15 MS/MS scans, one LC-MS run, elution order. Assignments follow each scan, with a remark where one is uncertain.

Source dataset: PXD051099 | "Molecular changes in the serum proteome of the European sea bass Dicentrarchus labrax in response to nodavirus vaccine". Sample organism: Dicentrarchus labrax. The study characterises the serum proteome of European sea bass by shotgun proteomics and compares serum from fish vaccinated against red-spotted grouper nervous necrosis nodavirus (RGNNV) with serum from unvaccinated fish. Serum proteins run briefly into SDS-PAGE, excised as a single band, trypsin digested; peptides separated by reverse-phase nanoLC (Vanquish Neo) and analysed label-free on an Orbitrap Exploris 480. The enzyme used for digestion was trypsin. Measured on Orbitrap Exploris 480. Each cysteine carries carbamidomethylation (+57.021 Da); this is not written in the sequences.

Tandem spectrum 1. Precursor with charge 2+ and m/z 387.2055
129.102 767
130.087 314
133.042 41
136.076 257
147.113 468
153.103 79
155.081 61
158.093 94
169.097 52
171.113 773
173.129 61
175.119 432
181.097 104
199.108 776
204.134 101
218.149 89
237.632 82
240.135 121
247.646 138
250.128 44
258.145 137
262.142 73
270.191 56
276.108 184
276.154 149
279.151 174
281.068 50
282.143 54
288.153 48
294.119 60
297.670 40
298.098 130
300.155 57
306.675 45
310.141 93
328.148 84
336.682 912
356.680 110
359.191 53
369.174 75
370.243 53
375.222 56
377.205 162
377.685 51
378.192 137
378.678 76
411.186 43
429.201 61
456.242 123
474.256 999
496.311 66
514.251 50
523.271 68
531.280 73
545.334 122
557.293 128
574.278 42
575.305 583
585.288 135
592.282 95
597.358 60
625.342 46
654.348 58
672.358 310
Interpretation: unknown

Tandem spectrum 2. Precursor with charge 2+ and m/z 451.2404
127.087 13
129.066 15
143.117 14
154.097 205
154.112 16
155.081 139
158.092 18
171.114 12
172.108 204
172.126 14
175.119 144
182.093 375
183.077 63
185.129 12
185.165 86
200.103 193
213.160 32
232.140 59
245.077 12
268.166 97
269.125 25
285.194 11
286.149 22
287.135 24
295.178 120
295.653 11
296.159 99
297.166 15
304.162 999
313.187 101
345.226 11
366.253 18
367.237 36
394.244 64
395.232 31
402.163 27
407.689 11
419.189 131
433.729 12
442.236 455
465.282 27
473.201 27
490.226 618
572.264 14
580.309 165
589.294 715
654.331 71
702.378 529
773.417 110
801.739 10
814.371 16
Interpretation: no peptide assigned

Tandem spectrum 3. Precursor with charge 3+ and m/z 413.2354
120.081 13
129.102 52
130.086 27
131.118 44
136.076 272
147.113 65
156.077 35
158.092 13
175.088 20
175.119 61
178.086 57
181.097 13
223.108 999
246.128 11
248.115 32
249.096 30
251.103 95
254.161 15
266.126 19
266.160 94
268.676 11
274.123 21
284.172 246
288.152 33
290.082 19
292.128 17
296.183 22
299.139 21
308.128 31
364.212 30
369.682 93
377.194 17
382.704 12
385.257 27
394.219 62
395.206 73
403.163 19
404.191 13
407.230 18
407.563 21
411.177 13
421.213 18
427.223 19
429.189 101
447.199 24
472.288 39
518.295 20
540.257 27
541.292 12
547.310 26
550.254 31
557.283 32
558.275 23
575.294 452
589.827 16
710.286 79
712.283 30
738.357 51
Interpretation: no confident match

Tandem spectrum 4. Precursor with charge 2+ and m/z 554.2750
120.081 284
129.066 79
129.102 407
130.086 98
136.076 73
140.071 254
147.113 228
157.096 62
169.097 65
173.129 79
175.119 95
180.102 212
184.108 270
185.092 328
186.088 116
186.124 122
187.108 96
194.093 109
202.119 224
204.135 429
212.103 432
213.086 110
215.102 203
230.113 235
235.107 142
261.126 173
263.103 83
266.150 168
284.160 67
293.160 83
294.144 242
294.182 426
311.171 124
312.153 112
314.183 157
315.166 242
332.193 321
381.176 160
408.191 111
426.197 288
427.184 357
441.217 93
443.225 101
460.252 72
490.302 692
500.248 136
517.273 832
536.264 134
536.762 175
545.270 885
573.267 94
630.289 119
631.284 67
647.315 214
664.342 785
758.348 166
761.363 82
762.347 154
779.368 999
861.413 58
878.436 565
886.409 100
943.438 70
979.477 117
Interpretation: QGFDAINQSK
Reliability: less likely
Matched peaks: 545.27: precursor-18^2+ | 129.10: y1-18 | 120.08: imm F | 147.11: y1 | 979.48: y9 | 186.09: b2 | 130.09: y1-17 | 943.44: b9-18

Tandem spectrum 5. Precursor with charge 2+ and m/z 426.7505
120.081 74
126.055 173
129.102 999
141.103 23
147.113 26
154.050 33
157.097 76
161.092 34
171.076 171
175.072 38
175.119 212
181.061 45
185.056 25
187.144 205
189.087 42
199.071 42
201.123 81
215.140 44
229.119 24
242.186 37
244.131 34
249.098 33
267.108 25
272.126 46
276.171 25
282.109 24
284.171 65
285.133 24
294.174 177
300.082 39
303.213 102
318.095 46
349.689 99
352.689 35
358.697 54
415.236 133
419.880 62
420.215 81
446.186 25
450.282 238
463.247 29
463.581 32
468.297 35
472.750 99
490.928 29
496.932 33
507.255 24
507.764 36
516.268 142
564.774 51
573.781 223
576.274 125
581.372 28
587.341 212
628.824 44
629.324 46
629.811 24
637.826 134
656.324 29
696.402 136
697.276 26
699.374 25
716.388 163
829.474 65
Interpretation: GVDLALHK
Reliability: about even
Matched peaks: 129.10: a2 | 450.28: y4-18 | 696.40: y6 | 157.10: b2 | 284.17: y2 | 272.13: b3 | 468.30: y4 | 244.13: a3 | 581.37: y5 | 147.11: y1

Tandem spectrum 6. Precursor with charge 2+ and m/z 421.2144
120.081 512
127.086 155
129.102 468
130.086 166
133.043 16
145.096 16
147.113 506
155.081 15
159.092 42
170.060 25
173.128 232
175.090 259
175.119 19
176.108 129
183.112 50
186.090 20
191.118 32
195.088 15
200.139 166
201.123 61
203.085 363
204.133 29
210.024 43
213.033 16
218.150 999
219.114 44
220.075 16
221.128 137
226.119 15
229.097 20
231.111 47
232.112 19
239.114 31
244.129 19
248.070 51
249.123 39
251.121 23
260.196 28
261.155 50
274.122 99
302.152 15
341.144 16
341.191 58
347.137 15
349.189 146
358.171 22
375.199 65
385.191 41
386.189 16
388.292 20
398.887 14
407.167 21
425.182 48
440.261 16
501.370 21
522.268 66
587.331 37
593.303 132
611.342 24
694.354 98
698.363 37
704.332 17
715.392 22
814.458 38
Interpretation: FTAFNNK
Reliability: almost certain
Organism: Dicentrarchus labrax
Stretches of unproven order: none
Matched peaks: 120.08: imm F | 147.11: y1 | 129.10: y1-18 | 130.09: y1-17 | 221.13: a2 | 593.30: y5 | 694.35: y6 | 522.27: y4 | 375.20: y3 | 261.16: y2 | 231.11: b2-18 | 249.12: b2 | 358.17: y3-17 | 244.13: y2-17 | 302.15: b3-18

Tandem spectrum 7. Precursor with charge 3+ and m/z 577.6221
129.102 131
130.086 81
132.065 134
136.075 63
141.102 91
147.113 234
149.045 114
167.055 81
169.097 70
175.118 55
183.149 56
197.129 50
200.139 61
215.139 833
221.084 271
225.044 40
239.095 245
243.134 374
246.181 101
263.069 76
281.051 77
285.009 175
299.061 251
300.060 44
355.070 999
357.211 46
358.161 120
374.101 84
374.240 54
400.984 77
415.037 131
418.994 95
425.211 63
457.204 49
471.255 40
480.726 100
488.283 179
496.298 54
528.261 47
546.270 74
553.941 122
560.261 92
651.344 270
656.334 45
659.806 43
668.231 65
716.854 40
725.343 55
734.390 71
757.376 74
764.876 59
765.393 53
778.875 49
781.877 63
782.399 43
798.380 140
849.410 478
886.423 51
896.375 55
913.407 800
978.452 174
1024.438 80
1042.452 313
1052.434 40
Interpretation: unidentified
Some peaks fit a peptide that may have been co-isolated: LEDM[+15.9949]YNQVK, charge 2, m/z 578.27; its peaks: 147.11: y1 | 243.13: b2 | 246.18: y2 | 358.16: b3 | 374.24: y3 | 488.28: y4 | 651.34: y5 | 798.38: y6 | 913.41: y7 | 1042.45: y8

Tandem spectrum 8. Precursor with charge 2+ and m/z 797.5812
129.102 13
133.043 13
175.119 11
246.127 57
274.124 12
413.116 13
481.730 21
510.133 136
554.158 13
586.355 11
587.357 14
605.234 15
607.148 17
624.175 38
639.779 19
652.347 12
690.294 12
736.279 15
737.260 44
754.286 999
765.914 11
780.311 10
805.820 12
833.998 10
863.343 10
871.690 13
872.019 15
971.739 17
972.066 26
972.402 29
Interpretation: no reliable match

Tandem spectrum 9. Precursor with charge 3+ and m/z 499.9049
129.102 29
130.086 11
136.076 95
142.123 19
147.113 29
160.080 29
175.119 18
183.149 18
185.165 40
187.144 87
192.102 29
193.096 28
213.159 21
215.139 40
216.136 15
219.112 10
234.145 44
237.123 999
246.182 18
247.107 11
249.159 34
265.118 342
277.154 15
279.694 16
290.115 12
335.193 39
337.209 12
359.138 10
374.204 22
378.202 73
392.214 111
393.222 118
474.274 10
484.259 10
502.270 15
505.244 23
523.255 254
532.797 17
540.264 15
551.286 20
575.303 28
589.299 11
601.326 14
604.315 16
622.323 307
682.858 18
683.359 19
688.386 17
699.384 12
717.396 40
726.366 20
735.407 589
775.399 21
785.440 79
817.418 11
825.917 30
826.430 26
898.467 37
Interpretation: unknown
Some peaks fit a peptide that may have been co-isolated: TYLVMGTSK, charge 2, m/z 500.26; its peaks: 147.11: y1 | 234.15: y2 | 265.12: b2 | 335.19: y3 | 378.20: b3 | 392.21: y4 | 523.26: y5 | 622.32: y6 | 735.41: y7 | 898.47: y8

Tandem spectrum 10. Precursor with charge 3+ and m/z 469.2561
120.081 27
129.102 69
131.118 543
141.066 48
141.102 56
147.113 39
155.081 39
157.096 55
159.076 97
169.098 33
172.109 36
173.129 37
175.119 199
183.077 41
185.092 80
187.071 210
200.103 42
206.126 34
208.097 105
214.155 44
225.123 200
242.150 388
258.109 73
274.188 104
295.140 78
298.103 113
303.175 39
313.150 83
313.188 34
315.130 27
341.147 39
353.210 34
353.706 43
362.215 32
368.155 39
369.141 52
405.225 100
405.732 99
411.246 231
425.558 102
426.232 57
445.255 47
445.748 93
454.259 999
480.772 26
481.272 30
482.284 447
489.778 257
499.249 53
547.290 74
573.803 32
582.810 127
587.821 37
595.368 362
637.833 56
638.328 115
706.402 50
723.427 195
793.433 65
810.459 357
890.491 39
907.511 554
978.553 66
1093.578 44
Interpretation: unassigned

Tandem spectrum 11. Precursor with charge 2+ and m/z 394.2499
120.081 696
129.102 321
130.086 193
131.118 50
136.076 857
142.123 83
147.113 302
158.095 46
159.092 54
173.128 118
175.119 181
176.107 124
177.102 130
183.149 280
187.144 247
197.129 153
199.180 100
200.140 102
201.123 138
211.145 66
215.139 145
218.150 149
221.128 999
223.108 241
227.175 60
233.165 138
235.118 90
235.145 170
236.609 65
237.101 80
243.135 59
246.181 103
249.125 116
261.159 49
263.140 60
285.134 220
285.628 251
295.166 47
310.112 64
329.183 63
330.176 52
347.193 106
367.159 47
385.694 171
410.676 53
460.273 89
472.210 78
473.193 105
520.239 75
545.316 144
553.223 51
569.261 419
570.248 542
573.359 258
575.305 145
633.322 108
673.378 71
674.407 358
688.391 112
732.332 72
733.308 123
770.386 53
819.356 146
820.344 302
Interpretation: no peptide assigned

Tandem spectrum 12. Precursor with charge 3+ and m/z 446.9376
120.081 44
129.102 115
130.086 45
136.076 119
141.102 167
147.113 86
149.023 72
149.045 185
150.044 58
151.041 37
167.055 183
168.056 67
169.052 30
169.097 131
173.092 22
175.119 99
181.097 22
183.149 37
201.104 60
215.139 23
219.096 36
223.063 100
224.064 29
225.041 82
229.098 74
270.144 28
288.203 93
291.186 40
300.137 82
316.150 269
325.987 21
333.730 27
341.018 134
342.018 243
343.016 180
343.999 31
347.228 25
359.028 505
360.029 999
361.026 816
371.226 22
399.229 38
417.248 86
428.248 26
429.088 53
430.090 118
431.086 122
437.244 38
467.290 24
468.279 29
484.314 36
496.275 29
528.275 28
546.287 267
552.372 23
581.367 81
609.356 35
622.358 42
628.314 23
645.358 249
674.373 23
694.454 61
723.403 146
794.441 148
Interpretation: no confident match

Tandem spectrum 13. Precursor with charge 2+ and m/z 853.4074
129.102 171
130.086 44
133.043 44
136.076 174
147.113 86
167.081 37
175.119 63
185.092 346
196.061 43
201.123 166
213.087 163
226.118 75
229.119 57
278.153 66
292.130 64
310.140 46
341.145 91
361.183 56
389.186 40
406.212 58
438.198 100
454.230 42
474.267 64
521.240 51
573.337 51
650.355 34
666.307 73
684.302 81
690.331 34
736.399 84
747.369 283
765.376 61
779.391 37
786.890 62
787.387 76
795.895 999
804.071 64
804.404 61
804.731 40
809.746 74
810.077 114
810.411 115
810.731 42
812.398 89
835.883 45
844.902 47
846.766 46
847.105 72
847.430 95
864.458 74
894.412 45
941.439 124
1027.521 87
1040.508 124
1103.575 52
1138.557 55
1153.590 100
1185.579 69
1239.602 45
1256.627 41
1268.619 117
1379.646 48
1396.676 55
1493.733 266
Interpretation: no peptide assigned

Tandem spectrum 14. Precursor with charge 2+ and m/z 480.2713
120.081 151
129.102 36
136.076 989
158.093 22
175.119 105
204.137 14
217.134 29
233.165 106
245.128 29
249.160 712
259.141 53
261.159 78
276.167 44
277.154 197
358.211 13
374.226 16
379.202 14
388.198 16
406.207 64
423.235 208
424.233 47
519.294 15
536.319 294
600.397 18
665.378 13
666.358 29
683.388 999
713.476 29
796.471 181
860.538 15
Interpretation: YLFLFTR
Reliability: almost certain
Organism: Dicentrarchus labrax
Stretches of unproven order: none
Matched peaks: 683.39: y5 | 136.08: imm Y | 249.16: a2 | 536.32: y4 | 423.24: y3 | 277.15: b2 | 796.47: y6 | 120.08: imm F | 233.17: internal LF-28 | 175.12: y1 | 261.16: internal LF | 259.14: b2-18 | 276.17: y2 | 158.09: y1-17 | 519.29: b4-18 | 665.38: y5-18

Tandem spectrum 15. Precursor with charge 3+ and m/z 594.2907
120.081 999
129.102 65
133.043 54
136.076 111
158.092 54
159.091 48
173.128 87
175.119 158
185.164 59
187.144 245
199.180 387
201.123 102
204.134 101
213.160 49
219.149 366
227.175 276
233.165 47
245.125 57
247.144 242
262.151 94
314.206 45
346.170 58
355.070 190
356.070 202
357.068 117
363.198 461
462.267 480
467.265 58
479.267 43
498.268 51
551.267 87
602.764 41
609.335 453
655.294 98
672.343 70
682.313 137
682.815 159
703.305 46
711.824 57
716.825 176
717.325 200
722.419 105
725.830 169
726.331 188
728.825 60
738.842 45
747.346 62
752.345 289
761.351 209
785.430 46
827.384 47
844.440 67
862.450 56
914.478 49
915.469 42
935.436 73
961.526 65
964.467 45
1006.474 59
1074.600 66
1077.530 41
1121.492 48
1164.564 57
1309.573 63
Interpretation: none found